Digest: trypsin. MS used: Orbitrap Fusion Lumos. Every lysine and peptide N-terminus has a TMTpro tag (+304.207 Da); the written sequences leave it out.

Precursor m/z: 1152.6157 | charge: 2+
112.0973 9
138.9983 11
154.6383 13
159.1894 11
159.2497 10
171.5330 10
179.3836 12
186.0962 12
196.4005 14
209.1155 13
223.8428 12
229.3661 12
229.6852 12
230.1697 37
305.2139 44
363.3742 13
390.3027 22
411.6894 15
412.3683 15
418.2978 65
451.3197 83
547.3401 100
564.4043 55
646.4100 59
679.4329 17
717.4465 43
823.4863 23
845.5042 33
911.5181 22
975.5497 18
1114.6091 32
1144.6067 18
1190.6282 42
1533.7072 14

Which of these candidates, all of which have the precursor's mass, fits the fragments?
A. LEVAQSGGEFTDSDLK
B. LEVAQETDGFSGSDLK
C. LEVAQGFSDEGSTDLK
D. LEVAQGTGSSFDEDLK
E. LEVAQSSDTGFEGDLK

Best fit: B
For the b and y ions, the match counts are 8 for A, 11 for B, 8 for C, 8 for D and 8 for E.

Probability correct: 99%
Explained peaks:
m/z 451.3197: y(1)
m/z 564.4043: y(2)
m/z 679.4329: y(3)
m/z 823.4863: y(5)
m/z 1114.6091: y(8)
m/z 418.2978: b(1)
m/z 547.3401: b(2)
m/z 646.4100: b(3)
m/z 717.4465: b(4)
m/z 845.5042: b(5)
m/z 1190.6282: b(8)
m/z 390.3027: a(1)
m/z 305.2139: intact tag